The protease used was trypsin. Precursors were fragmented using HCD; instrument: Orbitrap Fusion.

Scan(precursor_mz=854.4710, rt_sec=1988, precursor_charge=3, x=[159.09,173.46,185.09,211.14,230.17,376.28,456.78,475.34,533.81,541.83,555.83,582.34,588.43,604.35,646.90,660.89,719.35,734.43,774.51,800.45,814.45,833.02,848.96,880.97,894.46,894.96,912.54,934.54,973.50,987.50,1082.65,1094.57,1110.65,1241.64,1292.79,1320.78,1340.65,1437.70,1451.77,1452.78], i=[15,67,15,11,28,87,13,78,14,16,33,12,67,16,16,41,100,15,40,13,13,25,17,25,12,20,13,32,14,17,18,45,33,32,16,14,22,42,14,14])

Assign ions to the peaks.
376.28 is y1; 475.34 is y2; 588.43 is y3; 774.51 is y4; 934.54 is y5; 1094.57 is y6; 1241.64 is y7; 1451.77 is y9; 912.54 is b6; 456.78 is b6++; 1110.65 is b8; 555.83 is b8++; 604.35 is b9++; 1320.78 is b10; 660.89 is b10++; 734.43 is b11++; 814.45 is b12++; 894.46 is b13++; 987.50 is b14++; 1082.65 is a8; 1292.79 is a10; 211.14 is internal PL; 159.09 is imm. W; 230.17 is intact tag; 894.96 is b13++ iso1; 1452.78 is y9 iso1

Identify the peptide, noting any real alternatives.
(tmt)-RVELQGPTPLFC(cam)C(cam)WLVK(tmt) (fairly high)

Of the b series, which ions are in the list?
b6, b8, b9, b10, b11, b12, b13 and b14.

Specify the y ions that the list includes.
y1, y2, y3, y4, y5, y6, y7 and y9.

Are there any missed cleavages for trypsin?
1, located after R1.

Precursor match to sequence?
The calculated m/z is 854.4761, so the error is -5.9 ppm.